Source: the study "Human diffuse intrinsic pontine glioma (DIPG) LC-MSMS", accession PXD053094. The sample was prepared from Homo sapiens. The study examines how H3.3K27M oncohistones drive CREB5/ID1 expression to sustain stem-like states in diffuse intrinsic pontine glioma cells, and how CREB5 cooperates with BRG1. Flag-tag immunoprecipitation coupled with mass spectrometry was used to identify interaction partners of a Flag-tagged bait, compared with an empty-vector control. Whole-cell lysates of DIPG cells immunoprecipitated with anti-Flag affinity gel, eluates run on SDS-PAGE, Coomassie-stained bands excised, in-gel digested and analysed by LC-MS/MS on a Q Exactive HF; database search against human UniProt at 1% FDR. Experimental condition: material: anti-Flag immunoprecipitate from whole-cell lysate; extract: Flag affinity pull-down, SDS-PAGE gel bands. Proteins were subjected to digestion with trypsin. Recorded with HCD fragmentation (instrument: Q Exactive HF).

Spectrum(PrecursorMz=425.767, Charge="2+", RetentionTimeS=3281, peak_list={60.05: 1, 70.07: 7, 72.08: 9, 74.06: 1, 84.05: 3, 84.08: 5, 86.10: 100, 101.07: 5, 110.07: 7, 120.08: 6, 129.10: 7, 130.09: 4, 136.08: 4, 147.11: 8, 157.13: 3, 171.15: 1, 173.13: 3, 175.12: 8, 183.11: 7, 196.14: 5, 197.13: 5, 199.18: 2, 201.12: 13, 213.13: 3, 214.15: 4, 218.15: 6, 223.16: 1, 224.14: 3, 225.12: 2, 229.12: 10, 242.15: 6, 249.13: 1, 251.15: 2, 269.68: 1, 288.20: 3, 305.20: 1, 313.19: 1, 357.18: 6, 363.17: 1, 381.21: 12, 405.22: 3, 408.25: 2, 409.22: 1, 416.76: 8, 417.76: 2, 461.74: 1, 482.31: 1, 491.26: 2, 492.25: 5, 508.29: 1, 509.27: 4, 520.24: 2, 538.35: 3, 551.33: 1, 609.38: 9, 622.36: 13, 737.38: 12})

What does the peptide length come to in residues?
The peptide has 7 residues.

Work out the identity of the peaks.
175.12 is y1, 288.20 is y2, 538.35 is y4, 269.68 is y4^2, 609.38 is y5, 305.20 is y5^2, 242.15 is b2, 313.19 is b3, 224.14 is b2-H2O, 225.12 is b2-NH3, 101.07 is a1, 214.15 is a2, 416.76 is parent-H2O^2, 223.16 is internal IH-CO, 251.15 is internal IH, 84.05 is Imm-Q-NH3, 86.10 is Imm-L/I, 110.07 is Imm-H

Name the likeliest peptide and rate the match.
* QLAIHLR: probable

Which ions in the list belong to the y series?
y1, y2, y4 and y5.

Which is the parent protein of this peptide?
Nucleolar complex protein 2 homolog (NOC2L, Q9Y3T9), residues 383 to 389.

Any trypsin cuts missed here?
It has none.

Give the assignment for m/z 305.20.
m/z 305.20 is labelled y5^2, which refers to the last 5 residues (AIHLR), charge 2+.